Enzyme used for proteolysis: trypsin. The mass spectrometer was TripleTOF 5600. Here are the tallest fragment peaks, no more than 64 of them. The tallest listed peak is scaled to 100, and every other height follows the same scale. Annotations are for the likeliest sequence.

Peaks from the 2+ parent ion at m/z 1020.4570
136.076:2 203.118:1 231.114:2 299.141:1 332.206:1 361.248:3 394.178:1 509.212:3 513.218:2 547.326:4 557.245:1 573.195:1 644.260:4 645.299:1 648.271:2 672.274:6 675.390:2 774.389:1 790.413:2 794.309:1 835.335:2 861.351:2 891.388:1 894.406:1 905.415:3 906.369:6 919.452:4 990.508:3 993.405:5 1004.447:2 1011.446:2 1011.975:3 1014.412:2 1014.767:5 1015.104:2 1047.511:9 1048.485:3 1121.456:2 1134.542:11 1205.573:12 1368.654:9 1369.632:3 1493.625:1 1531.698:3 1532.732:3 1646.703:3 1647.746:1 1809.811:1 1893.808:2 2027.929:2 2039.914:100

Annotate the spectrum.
[(361.248, "y3"), (547.326, "y4"), (675.390, "y5"), (790.413, "y6"), (919.452, "y7"), (990.508, "y8"), (1047.511, "y9"), (1134.542, "y10"), (1205.573, "y11"), (1368.654, "y12"), (1531.698, "y13"), (1646.703, "y14"), (1809.811, "y15"), (905.415, "y15++"), (231.114, "b2"), (394.178, "b3"), (509.212, "b4"), (672.274, "b5"), (835.335, "b6"), (906.369, "b7"), (993.405, "b8"), (1121.456, "b10"), (1893.808, "b16"), (203.118, "a2"), (1011.446, "precursor-H2O++"), (2039.914, "precursor"), (136.076, "imm(Y)")]

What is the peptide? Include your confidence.
1) MVYDYYASGAEDQWTLK, confident

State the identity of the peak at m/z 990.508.
Ion y8 is the peak at m/z 990.508: the last 8 residues (AEDQWTLK), charge 1+.